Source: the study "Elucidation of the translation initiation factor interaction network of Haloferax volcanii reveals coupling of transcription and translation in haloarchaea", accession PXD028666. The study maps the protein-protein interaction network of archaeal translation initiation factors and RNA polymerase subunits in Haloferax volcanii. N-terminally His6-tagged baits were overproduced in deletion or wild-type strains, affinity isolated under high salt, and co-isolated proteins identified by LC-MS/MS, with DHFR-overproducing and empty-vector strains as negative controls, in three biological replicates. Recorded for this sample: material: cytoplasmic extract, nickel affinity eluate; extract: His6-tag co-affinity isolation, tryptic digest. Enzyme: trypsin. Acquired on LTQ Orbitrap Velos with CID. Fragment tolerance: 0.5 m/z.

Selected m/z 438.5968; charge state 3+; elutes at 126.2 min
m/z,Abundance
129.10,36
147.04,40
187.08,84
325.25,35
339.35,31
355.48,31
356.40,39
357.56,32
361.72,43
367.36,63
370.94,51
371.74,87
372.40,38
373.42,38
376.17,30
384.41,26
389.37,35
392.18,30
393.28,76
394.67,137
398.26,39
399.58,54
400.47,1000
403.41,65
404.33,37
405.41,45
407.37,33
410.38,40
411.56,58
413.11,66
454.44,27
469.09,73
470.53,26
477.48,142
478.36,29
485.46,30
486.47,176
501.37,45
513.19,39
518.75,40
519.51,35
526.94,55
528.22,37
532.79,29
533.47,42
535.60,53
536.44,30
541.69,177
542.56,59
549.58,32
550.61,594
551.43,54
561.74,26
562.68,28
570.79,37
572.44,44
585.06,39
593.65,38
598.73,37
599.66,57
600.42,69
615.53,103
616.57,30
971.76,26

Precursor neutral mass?
The neutral mass is 1312.769 Da, from (m/z − 1.00728) × 3.

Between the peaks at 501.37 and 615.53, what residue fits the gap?
The distance between the peaks is 114.16, which fits the residue mass of asparagine (N), 114.04.

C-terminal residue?
K, lysine.

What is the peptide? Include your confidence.
1) DVKEQVNKLLK, 99%

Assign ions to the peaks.
187.08 -> a2 or y3^2+; 373.42 -> y3; 394.67 -> y10-H2O^3+ or y10-NH3^3+; 400.47 -> y10^3+; 407.37 -> b7^2+; 477.48 -> y8-H2O^2+; 486.47 -> y8^2+; 501.37 -> y4; 541.69 -> y9-H2O^2+; 550.61 -> y9^2+; 600.42 -> b5; 615.53 -> y5; 616.57 -> y5 13C; 971.76 -> y8

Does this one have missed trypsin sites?
The number of missed sites is 2: after K3 and K8.

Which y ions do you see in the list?
y3, y4, y5, y8, y9 and y10.